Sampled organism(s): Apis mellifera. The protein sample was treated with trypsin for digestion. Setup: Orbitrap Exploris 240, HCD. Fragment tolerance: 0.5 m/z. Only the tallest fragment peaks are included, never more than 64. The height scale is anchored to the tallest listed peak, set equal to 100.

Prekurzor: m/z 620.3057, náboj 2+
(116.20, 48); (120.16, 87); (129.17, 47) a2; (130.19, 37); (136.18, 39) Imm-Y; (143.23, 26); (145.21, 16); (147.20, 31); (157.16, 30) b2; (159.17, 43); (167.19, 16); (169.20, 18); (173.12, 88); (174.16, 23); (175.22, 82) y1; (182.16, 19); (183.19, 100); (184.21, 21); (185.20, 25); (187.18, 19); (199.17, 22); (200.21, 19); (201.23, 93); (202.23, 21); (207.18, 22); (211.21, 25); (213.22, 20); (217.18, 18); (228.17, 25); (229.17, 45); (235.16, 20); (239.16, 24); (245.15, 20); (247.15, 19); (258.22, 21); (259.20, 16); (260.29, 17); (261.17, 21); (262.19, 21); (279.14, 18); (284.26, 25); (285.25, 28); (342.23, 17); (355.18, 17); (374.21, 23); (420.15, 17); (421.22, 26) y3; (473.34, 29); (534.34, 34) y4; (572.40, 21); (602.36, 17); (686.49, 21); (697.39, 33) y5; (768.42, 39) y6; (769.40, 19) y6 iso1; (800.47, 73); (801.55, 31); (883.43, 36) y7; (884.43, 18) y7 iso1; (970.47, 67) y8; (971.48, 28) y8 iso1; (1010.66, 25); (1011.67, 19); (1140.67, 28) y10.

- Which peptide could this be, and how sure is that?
  VGLSDAYIMDR
Estimated probability: 0.99
Other contenders: -

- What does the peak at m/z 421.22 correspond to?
  m/z 421.22 is assigned as y3, that is, the last 3 residues (MDR), charge 1+.

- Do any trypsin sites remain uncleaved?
  Missed sites: 0.

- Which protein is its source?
  Plexin domain-containing protein 2 isoform X1 (LOC725788, A0A7M7GPP4), residues 424 to 434.

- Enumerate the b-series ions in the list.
  b2.